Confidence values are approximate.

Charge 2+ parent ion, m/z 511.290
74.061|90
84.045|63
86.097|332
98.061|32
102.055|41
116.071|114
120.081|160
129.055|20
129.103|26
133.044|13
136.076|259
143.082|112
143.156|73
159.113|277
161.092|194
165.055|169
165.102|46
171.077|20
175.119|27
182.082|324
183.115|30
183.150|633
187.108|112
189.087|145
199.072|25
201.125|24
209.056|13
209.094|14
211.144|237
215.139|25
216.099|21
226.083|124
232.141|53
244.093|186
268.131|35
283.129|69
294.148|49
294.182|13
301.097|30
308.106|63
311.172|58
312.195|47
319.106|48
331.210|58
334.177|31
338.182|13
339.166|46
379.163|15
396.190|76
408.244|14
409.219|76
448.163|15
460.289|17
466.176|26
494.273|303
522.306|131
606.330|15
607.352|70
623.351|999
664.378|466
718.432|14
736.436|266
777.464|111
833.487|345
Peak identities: 182.082 y1+, 338.182 y2+, 409.219 y3+, 522.306 y4+, 623.351 y5+, 736.436 y6+, 833.487 y7+, 189.087 b2+, 606.330 y5-NH3+, 718.432 y6-H2O+, 408.244 y7-H2O++, 171.077 b2-H2O+, 268.131 b3-H2O+, 161.092 a2+, 183.150 int(PI-CO), 211.144 int(PI), 215.139 int(IT), 74.061 T immonium, 86.097 L/I immonium, 136.076 Y immonium
Interpretation: STPITIARY
Confidence: almost certain
Modifications: none | Chemical formula: C46H76N12O14 | Theoretical neutral mass: 1020.5604 Da | Matched intensity: 55% | Protein's organism: Homo sapiens | Precursor neutral mass: 1020.565 Da | Stretches of unproven order: S1-T2

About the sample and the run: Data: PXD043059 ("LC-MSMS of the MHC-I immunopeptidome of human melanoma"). Species: Homo sapiens. Experimental condition: extract: MHC class I immunoprecipitated peptides. Enzyme: none (no digestion step). Recorded on orbitrap.